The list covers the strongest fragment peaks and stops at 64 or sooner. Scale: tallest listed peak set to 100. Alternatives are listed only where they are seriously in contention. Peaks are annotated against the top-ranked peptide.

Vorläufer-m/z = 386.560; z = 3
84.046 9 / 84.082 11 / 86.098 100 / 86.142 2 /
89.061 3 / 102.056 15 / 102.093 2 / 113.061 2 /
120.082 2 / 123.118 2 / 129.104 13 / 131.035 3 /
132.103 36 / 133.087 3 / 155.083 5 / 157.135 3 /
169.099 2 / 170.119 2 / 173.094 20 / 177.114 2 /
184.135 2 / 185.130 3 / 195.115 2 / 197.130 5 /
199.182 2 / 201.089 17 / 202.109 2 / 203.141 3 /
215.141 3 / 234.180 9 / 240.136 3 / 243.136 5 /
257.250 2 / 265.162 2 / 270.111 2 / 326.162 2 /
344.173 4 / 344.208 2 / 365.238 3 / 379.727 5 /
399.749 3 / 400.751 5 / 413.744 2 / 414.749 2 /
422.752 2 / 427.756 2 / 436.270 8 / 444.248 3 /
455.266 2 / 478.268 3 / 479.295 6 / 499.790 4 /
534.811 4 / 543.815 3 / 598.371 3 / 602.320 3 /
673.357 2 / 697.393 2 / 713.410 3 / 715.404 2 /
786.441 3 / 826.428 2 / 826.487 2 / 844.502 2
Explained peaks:
mz,ion
132.103,y1
203.141,y2
365.238,y6++
844.502,y7
422.752,y7++
479.295,y8++
543.815,y9++
201.089,b2
826.487,b7
413.744,b7++
478.268,b8++
185.130,y2-H2O
534.811,y9-H2O++
173.094,a2
215.141,internal EL-CO
243.136,internal EL
84.046,imm. E-H2O
84.082,imm. K-NH3
86.098,imm. L/I
102.056,imm. E
Candidates, best first: {"AELDKRIEAL": "99%"}
Formula: C50H88N14O17; Backbone bonds with an ion: 7 of 9; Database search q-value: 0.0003; Protein: Coiled-coil domain-containing protein 9 (CCDC9, Q9Y3X0); Protein positions: 15-24; Precursor neutral mass: 1156.658 Da; Residues whose order the peaks leave open: K5-I7

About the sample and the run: Taxon: Homo sapiens. Sample details: strain: HAP1; material: cultured cells; extract: HLA class I immunopeptides (W6/32 immunoprecipitation). The peptides under study were measured in the absence of a protease digestion step. Instrument used: Q Exactive HF. Fragmentation used: HCD.